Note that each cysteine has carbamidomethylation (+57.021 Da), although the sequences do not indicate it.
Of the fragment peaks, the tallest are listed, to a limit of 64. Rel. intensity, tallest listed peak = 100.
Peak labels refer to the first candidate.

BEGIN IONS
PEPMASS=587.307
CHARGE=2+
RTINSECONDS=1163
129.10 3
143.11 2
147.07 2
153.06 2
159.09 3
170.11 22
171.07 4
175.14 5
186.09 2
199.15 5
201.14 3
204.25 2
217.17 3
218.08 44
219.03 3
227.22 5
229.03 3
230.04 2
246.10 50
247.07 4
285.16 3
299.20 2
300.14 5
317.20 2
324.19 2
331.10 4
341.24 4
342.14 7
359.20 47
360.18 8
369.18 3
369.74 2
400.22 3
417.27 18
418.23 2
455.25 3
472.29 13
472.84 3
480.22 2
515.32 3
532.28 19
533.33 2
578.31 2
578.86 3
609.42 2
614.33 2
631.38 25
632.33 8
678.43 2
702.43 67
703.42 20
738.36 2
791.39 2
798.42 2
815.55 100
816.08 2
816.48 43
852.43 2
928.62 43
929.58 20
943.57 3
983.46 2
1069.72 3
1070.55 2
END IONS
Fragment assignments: y1 175.14; y3 417.27; y4 532.28; y5 631.38; y6 702.43; y7 815.55; y8 928.62; b2 246.10; b3 359.20; b4 472.29; y2-H2O 285.16; y3-NH3 400.22; y7-NH3 798.42; b2-NH3 229.03; b3-H2O 341.24; b3-NH3 342.14; b4-NH3 455.25; a2 218.08; p-H2O 2+ 578.31; b3 isotope 360.18; y3 isotope 418.23; y4 isotope 533.33; y5 isotope 632.33; y6 isotope 703.42; y8 isotope 929.58
Ranking:
1) NMILAVDNQR, probability 0.99
PTMs: none | Formula: C48H84N16O16S | Theoretical neutral mass: 1172.5972 Da | Cleavages seen: 7 of 9 | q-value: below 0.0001 | Protein match: Nucleic acid binding OB-fold tRNA/helicase-type (Nmar_0089, A9A128) | Observed mass: 1172.599 Da

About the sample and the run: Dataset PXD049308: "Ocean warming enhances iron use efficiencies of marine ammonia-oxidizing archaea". The sample comes from Nitrosopumilus maritimus SCM1. Experimental condition: strain: SCM1; material: whole cells; medium: trace metal clean medium with 1 mM ammonia. Proteins were cut into peptides with trypsin. Source instrument: Orbitrap Fusion. MS2 resolution: low (0.5 m/z tolerance).